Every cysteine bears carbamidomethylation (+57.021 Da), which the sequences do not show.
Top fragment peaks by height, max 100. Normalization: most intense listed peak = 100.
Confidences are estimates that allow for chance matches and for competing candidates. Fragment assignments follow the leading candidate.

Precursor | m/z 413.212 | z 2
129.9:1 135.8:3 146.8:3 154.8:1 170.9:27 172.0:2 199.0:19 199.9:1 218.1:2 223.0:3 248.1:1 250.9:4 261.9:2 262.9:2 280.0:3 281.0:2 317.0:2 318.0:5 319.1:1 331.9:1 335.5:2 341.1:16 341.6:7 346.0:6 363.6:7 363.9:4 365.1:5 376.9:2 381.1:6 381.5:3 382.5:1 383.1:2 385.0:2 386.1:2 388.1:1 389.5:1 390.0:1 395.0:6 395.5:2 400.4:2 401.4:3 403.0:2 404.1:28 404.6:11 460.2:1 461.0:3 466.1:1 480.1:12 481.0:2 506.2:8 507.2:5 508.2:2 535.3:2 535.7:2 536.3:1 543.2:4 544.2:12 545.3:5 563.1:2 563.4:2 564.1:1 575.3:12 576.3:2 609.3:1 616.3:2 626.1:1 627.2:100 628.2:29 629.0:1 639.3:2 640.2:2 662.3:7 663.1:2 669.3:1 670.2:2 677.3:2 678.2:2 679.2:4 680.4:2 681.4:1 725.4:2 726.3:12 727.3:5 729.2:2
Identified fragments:
ion	m/z
y5	627.2
y5 M+1	628.2
precursor-H2O(2+)	404.1
a2	170.9
b2	199.0
y4	480.1
y6	726.3
y6(2+)	363.6
b3	346.0
y6 M+1	727.3
y3	365.1
a3	318.0
b6	679.2
b4	461.0
y4 M+1	481.0
b6 M+1	680.4
Peptide candidates:
1) VVM(+15.99)DFAK | 99%
Calculated monoisotopic mass: 824.4102 Da; Intensity explained: 57%; Backbone bonds with an ion: 5 of 6; Neutral mass: 824.409 Da

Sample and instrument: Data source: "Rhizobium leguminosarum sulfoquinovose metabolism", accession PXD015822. Organism(s): Rhizobium cf. leguminosarum. Experimental condition: material: whole cell lysate; treatment: sulfoquinovose. Protease used: trypsin. Acquisition: CID on LTQ Orbitrap Elite. Low-resolution MS/MS; allow 0.5 m/z on fragment masses.